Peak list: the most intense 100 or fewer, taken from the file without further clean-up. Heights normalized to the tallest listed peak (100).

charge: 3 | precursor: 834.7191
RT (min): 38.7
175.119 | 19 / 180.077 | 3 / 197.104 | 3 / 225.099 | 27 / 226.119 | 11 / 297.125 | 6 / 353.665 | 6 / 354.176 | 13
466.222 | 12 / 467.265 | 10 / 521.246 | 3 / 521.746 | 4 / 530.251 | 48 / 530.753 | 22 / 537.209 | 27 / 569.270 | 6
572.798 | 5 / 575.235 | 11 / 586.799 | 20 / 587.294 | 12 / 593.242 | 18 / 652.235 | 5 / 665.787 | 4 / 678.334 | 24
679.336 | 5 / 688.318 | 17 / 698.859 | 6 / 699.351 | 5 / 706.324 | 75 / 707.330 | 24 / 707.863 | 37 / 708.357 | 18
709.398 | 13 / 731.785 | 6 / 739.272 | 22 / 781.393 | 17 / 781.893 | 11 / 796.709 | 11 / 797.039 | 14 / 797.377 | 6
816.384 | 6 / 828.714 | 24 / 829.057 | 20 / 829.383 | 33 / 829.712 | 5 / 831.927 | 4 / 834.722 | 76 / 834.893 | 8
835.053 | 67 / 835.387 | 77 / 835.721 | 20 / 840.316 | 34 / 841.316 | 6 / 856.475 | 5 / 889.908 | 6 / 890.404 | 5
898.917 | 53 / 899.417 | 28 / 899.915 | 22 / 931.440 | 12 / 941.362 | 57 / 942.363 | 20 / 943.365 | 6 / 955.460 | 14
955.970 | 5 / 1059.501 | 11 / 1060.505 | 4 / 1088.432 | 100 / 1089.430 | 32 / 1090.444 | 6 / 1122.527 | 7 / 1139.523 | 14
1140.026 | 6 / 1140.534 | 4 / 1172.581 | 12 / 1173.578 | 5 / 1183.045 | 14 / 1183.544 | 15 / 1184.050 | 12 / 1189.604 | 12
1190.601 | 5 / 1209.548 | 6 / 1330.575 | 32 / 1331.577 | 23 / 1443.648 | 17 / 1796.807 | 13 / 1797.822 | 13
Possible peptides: {"HSGSSHLPQQLK(+114.04)FTTSDSC(+57.02)DR": "confident"}
Modified residues: a diglycine remnant of ubiquitin on K12 and carbamidomethylation on C19; Share of listed intensity explained: 88%; Backbone bonds with an ion: 14 of 20; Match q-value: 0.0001; Species: Mus musculus; Observed mass: 2501.135 Da; Residues whose order the peaks leave open: G3-H6, P8-Q9, S18-D20
Matched peaks: y1 175.119 | a2 197.104 | b2 225.099 | internal PQ 226.119 | b6 2+ 297.125 | b7 2+ 353.665 | internal PQQ 354.176 | b9 2+ 466.222 | internal LPQQ 467.265 | b10-H2O 2+ 521.246 | b10-NH3 2+ 521.746 | b10 2+ 530.251 | b10 2+ iso1 530.753 | y4 537.209 | b6-H2O 575.235 | b11 2+ 586.799 | b6 593.242 | y5 652.235 | y10 2+ 665.787 | a7 678.334 | a7 iso1 679.336 | b7-H2O 688.318 | b12-H2O 2+ 698.859 | b12-NH3 2+ 699.351 | b7 706.324 | b7 iso1 707.330 | b12 2+ 707.863 | internal PQQLK(+114.04) 709.398 | y6 739.272 | b13 2+ 781.393 | b13 2+ iso1 781.893 | p-H2O 3+ 828.714 | b14 2+ 831.927 | p 3+ 834.722 | p 3+ iso1 835.053 | p 3+ iso2 835.387 | p 3+ iso3 835.721 | y7 840.316 | y7 iso1 841.316 | y14-H2O 2+ 889.908 | y14-H2O 2+ iso1 890.404 | y14 2+ 898.917 | y14 2+ iso1 899.417 | y14 2+ iso2 899.915 | b9 931.440 | y8 941.362 | y8 iso1 942.363 | y8 iso2 943.365 | y15 2+ 955.460 | y15 2+ iso1 955.970 | b10 1059.501 | b10 iso1 1060.505 | y9 1088.432 | y9 iso1 1089.430 | y19 2+ 1139.523 | y19 2+ iso1 1140.026 | y19 2+ iso2 1140.534 | b11 1172.581 | b11 iso1 1173.578 | y20 2+ 1183.045 | y20 2+ iso1 1183.544 | y20 2+ iso2 1184.050 | y10 1330.575 | y10 iso1 1331.577 | y11 1443.648 | y14 1796.807 | y14 iso1 1797.822

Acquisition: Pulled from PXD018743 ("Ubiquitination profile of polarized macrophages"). Derived from Mus musculus. The sample: material: macrophages; treatment: lipopolysaccharide; extract: K-ε-GG ubiquitin remnant peptide enrichment. enzyme=trypsin. Data were collected with HCD fragmentation on Q Exactive.